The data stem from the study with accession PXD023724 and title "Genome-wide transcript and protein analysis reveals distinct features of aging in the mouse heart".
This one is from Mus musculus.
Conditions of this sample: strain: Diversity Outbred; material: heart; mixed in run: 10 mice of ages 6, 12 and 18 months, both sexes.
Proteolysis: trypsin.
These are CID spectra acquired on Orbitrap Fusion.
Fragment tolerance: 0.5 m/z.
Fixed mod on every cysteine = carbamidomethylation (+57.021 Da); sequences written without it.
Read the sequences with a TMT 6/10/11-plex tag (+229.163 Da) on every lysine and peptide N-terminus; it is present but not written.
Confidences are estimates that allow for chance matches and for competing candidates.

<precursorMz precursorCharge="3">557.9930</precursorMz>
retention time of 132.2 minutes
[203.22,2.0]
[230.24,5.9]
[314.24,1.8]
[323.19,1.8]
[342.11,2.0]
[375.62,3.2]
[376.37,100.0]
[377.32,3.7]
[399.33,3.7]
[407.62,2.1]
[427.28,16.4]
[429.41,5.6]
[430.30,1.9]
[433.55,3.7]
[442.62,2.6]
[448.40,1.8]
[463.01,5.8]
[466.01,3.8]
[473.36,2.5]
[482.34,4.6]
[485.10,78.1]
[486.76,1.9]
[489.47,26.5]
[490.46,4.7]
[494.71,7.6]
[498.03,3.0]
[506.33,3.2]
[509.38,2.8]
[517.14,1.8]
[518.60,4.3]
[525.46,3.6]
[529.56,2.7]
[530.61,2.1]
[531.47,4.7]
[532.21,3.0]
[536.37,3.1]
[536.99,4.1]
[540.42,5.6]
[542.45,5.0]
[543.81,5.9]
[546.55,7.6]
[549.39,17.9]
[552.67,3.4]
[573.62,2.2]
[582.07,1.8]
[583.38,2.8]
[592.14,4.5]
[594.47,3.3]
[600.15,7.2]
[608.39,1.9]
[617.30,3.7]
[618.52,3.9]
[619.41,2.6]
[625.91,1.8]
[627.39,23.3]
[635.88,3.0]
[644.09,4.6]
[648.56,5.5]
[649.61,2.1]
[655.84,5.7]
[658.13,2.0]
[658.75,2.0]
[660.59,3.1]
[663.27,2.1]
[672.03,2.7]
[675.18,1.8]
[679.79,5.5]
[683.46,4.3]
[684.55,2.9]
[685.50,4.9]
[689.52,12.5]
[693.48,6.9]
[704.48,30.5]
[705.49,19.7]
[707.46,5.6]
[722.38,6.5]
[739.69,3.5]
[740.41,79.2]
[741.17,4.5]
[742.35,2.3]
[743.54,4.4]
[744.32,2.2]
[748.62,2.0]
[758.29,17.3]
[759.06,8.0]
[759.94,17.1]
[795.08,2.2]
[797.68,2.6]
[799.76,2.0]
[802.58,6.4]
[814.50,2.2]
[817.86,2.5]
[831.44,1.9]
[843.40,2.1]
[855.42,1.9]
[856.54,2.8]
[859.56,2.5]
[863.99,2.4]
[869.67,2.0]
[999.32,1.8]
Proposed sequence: FIVDLTVQEK and a sodium ion in place of a proton (+21.982 Da), position not fixed by the fragments, fairly confident
Species: Mus musculus
Observed mass: 1670.957 Da
What each peak is: [(376.37, "y1"), (485.10, "y6²⁺"), (704.48, "b4")]